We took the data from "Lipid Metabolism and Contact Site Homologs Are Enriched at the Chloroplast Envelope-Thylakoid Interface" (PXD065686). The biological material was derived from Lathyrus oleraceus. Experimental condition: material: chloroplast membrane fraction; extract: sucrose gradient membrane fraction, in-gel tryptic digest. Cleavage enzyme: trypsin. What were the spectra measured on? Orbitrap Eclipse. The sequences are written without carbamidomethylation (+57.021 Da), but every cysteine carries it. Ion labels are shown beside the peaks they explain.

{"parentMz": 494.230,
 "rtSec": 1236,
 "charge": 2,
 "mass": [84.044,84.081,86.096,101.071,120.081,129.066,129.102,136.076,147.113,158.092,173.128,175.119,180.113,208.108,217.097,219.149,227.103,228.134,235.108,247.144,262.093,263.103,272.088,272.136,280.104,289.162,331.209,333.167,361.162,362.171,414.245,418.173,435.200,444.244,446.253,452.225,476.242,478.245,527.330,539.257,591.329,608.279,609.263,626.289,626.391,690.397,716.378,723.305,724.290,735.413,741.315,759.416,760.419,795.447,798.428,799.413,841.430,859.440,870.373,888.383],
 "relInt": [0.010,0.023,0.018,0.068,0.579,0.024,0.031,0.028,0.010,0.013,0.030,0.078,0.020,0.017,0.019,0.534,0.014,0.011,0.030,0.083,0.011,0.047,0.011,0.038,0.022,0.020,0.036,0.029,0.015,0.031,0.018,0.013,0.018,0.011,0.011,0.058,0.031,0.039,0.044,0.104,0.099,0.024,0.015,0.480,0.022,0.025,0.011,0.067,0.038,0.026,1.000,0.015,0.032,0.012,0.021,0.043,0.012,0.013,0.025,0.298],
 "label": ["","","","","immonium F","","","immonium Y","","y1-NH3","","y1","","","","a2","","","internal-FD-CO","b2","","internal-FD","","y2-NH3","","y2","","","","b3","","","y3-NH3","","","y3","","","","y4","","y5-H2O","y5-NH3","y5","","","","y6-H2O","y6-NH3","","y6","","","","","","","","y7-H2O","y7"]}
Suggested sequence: VFDSSYNR 99%
Modified residues: none | Chemical formula: C43H62N12O15 | Calculated mass: 986.4458 Da | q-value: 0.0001 | Observed mass: 986.445 Da | Order taken from the database: none